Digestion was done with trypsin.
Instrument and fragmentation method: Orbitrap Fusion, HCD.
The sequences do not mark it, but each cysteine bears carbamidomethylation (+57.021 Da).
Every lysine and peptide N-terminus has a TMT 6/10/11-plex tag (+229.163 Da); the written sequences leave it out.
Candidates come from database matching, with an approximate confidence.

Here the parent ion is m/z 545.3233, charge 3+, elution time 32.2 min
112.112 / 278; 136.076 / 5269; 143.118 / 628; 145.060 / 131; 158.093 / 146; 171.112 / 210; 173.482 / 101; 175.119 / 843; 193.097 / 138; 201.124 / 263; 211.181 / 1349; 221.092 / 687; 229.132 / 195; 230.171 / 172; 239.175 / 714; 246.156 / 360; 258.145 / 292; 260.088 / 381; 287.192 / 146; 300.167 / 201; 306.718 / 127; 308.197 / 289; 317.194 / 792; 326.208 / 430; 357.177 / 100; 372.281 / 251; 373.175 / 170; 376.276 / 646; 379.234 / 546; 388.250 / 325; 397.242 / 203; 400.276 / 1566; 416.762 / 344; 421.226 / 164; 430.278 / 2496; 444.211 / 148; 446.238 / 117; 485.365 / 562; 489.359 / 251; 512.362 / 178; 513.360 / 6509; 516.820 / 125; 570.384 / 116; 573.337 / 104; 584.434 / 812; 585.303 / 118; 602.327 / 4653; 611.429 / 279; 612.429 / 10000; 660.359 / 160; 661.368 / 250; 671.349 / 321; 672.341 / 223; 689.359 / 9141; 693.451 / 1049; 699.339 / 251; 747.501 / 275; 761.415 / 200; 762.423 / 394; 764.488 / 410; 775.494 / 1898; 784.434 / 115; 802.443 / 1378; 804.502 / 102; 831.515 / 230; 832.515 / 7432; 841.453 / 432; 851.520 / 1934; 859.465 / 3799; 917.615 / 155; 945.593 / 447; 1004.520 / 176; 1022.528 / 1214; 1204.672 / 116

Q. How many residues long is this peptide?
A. Residues: 14.

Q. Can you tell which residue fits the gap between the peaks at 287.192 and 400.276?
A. The two peaks differ by 113.084; this matches leucine or isoleucine (L/I), residue mass 113.084.

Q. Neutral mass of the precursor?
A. The expression (m/z − 1.00728) × 3 evaluates to 1632.948 Da.

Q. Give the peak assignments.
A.
175.119 y1 +R
246.156 y2 +A
317.194 y3 +A
430.278 y4 +L
602.327 y6 +GD
689.359 y7 +S
802.443 y8 +L
859.465 y9 +G
1022.528 y10 +Y
287.192 b1 +G
400.276 b2 +L
513.360 b3 +L
612.429 b4 +V
775.494 b5 +Y
832.515 b6 +G
945.593 b7 +L
1204.672 b10 +SGD
158.093 y1-NH3
229.132 y2-NH3
300.167 y3-NH3
585.303 y6-NH3
671.349 y7-H2O
784.434 y8-H2O
841.453 y9-H2O
421.226 y9-H2O 2+
1004.520 y10-H2O
372.281 a2
485.365 a3
584.434 a4
747.501 a5
143.118 internal GL-CO
145.060 internal SG
171.112 internal GL
193.097 internal YG-CO
201.124 internal LS
221.092 internal YG
258.145 internal GLS
260.088 internal SGD
357.177 internal GDLA
373.175 internal LSGD
136.076 Y immonium
230.171 tag ion

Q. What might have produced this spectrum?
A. GLLVYGLSGDLAAR (confidence 0.99)

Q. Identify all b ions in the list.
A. b1, b2, b3, b4, b5, b6, b7 and b10.

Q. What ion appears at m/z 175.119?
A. Assignment for m/z 175.119: y1, i.e. the last residue (R), charge 1+.

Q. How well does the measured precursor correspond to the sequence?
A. Referenced to the computed m/z of 545.3207, the error is +4.8 ppm.

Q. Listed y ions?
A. y1, y2, y3, y4, y6, y7, y8, y9 and y10.